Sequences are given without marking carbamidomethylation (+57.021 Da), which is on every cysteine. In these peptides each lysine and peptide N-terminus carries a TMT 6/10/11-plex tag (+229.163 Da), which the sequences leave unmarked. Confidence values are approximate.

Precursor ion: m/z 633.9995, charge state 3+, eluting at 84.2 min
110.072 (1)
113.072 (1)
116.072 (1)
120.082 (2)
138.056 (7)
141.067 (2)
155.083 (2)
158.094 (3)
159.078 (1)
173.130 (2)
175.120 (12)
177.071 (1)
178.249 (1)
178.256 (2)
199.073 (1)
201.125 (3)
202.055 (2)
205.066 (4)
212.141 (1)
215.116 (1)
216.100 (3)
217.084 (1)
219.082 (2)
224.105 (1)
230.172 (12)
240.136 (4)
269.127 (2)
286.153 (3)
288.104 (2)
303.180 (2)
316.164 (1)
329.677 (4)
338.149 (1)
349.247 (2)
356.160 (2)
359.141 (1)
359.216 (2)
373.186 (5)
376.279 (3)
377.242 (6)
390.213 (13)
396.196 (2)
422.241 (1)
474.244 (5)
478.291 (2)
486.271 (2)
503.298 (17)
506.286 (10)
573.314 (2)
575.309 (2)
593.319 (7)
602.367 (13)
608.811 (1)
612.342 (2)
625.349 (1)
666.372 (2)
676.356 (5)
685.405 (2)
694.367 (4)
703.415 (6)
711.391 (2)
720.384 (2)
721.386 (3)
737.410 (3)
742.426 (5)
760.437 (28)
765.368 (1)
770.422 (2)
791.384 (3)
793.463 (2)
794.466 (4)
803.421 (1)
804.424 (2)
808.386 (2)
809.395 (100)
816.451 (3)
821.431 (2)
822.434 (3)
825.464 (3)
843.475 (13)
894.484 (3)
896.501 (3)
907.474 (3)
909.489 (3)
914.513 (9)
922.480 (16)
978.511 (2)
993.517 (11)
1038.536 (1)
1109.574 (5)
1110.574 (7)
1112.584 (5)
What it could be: {"FESTDIAM[+15.9949]GTVISQR": "firm, 99%"}
PTMs: oxidation on M8
Formula: C78[13C]4H135N20[15N]O28S
Bonds covered: 14 of 14
Protein: FAD:protein FMN transferase (Dhaf_1499, B8FP26)
Organism: Desulfitobacterium hafniense
Precursor neutral mass: 1898.977 Da
Labelled peaks: 809.395 [b5+], 760.437 [y7+], 503.298 [y4+], 922.480 [b6+], 390.213 [y3+], 602.367 [y5+], 843.475 [y8-CH4SO+], 230.172 [tag ion], 175.120 [y1+], 993.517 [b7+], 506.286 [b2+], 914.513 [y9-CH4SO+], 593.319 [b3+], 703.415 [y6+], 377.242 [b1+], 373.186 [y3-NH3+], 742.426 [y7-H2O+], 676.356 [b4-H2O+], 694.367 [b4+], 205.066 [internal-M[+15.9949]G], 158.094 [y1-NH3+], 216.100 [internal-SQ], 791.384 [b5-H2O+], 286.153 [y2-NH3+], 907.474 [y8+], 201.125 [internal-TV], 894.484 [a6+], 575.309 [b3-H2O+], 303.180 [y2+], 120.082 [immonium F], 349.247 [a1+], 219.082 [internal-AM[+15.9949]], 478.291 [a2+], 978.511 [y9+], 141.067 [internal-GT-H2O], 486.271 [y4-NH3+], 666.372 [a4+], 685.405 [y6-H2O+], 173.130 [internal-TV-CO], 199.073 [internal-ES-H2O], 217.084 [internal-ES], 159.078 [internal-GT], 177.071 [internal-M[+15.9949]G-CO]

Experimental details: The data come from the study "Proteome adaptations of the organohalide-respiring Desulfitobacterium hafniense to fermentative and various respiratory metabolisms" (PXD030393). Taxonomy: Desulfitobacterium hafniense DCB-2. Experimental condition: strain: DCB-2; material: cells; extract: OFF-Gel peptide fraction; fraction: 01. The digesting enzyme was trypsin. MS2 spectra: HCD, acquired on Orbitrap Fusion Lumos.